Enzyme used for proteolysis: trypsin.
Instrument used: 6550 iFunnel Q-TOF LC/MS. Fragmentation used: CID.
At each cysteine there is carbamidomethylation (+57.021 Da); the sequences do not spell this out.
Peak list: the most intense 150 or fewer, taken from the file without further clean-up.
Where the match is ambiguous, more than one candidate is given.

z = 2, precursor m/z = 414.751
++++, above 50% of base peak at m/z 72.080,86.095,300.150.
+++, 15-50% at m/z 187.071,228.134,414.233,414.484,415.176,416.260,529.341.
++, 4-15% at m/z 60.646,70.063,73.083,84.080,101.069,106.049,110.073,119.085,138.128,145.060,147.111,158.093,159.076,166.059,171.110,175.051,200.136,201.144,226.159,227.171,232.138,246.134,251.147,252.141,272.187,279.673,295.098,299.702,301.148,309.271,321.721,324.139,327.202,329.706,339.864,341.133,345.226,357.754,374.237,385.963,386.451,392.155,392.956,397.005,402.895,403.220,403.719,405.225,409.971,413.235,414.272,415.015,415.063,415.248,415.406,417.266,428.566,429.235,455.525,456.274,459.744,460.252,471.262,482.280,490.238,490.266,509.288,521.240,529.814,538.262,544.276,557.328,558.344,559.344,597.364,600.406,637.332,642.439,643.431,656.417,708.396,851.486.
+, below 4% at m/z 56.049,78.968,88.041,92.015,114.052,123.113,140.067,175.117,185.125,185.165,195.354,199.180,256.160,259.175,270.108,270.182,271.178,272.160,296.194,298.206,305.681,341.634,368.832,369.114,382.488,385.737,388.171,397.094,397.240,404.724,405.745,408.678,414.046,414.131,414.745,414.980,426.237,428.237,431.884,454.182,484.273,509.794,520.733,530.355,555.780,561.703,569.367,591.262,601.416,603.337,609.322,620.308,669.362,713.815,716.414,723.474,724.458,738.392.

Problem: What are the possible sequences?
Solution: DAILALGR
Confidence in the match: fairly confident, 85%
Other candidates: none

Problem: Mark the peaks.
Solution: 175.117 (y(1)); 232.138 (y(2)); 345.226 (y(3)); 529.341 (y(5)); 642.439 (y(6)); 321.721 (y(6)^2); 187.071 (b(2)); 300.150 (b(3)); 484.273 (b(5)); 597.364 (b(6)); 158.093 (y(1)-NH3); 88.041 (a(1)); 159.076 (a(2)); 272.160 (a(3)); 569.367 (a(6)); 405.745 (p-H2O^2); 86.095 (imm. L/I)

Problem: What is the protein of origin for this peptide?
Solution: 2-hydroxyacyl-CoA lyase (L484_027106, W9S901, Morus notabilis), residues 389 to 396.

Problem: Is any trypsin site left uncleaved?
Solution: No site was missed.